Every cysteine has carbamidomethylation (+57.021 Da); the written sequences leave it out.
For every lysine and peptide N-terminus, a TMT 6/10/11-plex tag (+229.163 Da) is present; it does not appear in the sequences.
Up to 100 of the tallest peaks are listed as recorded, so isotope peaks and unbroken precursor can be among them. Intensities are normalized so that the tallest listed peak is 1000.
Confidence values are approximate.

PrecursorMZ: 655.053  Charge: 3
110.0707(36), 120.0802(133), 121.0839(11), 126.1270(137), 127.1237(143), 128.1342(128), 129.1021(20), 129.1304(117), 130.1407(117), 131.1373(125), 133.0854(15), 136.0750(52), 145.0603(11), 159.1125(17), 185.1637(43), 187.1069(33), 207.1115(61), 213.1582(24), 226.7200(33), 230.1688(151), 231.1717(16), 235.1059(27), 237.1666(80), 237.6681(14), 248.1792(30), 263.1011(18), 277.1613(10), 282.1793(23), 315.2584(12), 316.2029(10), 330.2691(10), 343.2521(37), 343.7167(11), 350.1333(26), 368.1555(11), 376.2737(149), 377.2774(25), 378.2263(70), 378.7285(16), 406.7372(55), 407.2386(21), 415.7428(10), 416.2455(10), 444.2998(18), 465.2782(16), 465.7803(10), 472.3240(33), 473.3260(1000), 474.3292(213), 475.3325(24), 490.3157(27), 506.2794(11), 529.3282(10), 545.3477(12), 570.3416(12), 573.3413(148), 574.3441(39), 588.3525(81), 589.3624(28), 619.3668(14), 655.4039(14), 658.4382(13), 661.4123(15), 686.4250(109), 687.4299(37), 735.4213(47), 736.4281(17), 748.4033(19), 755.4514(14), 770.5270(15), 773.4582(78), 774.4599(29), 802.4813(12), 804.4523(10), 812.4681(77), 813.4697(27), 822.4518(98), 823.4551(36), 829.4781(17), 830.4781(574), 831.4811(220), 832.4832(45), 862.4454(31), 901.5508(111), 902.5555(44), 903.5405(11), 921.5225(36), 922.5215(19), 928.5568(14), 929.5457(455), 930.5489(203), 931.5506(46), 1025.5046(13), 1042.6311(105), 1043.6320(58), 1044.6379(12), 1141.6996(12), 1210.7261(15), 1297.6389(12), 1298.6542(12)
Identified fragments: 120.0802 -> F immonium, 121.0839 -> F immonium isotope, 126.1270 -> reporter ion, 127.1237 -> reporter ion, 128.1342 -> reporter ion, 129.1304 -> reporter ion, 130.1407 -> reporter ion, 131.1373 -> reporter ion, 145.0603 -> int(SG), 159.1125 -> int(VS-CO), 185.1637 -> int(VI-CO), 187.1069 -> int(VS), 207.1115 -> int(SF-CO), 213.1582 -> int(VI), 230.1688 -> whole tag, 231.1717 -> whole tag isotope, 235.1059 -> int(SF), 237.1666 -> y2++, 237.6681 -> y2++ isotope, 263.1011 -> int(FD), 315.2584 -> a1, 343.2521 -> b1, 350.1333 -> int(SFD), 376.2737 -> y1, 377.2774 -> y1 isotope, 444.2998 -> b2, 473.3260 -> y2, 474.3292 -> y2 isotope, 475.3325 -> y2 2nd isotope, 545.3477 -> a3, 570.3416 -> y3-H2O, 573.3413 -> b3, 574.3441 -> b3 isotope, 588.3525 -> y3, 589.3624 -> y3 isotope, 658.4382 -> a4, 686.4250 -> b4, 687.4299 -> b4 isotope, 735.4213 -> y4, 736.4281 -> y4 isotope, 755.4514 -> b5-H2O, 773.4582 -> b5, 774.4599 -> b5 isotope, 802.4813 -> a6, 812.4681 -> b6-H2O, 813.4697 -> b6-H2O isotope, 822.4518 -> y5, 823.4551 -> y5 isotope, 830.4781 -> b6, 831.4811 -> b6 isotope, 832.4832 -> b6 2nd isotope, 901.5508 -> a7, 902.5555 -> a7 isotope, 921.5225 -> y6, 922.5215 -> y6 isotope, 929.5457 -> b7, 930.5489 -> b7 isotope, 931.5506 -> b7 2nd isotope, 1042.6311 -> b8, 1043.6320 -> b8 isotope, 1044.6379 -> b8 2nd isotope, 1141.6996 -> b9, 1210.7261 -> b10-H2O
Peptide matches: {"ITEISGVIVSFDPK": "near certain, 99%"}
Mods: only the fixed ones | Molecular formula: C85[13C]8H153N17[15N]2O26 | Calculated monoisotopic mass: 1962.1443 Da | Cleavages seen: 13 of 13 | Protein: Glutamine synthetase cytosolic isozyme 1-3 (GLN1-3, Q9LVI8)

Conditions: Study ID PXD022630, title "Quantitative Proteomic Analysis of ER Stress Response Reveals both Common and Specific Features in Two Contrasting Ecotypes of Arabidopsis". Sample: Arabidopsis thaliana. Experimental condition: material: whole seedlings. The digestion used trypsin. Acquisition details: instrument Q Exactive, fragmentation HCD.